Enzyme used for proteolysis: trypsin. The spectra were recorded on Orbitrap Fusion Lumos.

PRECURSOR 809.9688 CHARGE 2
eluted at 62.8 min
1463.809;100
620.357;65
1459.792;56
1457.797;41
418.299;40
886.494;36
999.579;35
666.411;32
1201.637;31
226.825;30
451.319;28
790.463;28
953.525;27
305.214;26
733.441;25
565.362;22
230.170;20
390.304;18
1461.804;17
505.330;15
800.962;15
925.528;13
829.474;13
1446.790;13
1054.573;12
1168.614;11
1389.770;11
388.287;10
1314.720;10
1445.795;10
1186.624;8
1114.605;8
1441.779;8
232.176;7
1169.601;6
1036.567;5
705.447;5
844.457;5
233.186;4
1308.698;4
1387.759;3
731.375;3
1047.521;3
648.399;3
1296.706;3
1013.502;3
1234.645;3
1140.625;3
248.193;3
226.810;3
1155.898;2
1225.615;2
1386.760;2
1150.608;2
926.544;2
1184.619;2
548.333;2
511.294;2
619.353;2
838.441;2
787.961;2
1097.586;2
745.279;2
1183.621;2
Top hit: [TMTpro]-LSDLGYTNK[TMTpro]
Assignment confidence: very high, 99%
Could also be: -
Elemental formula: C60[13C]14H121N13[15N]4O22
Calculated monoisotopic mass: 1617.9223 Da
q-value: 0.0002
Precursor neutral mass: 1617.923 Da
Assignments:
cleaved tag	305.214
a1	390.304
b1	418.299
y1	451.319
b2	505.330
y2-NH3	548.333
y2	565.362
b3	620.357
y3-H2O	648.399
y3	666.411
a4	705.447
b4	733.441
b5	790.463
precursor-H2O 2+	800.962
y4	829.474
y5	886.494
a6	925.528
b6	953.525
y6	999.579
b7-H2O	1036.567
b7	1054.573
y7-NH3	1097.586
y7	1114.605
a8	1140.625
b8-H2O	1150.608
b8	1168.614
y8-H2O	1183.621
y8-NH3	1184.619
y8	1201.637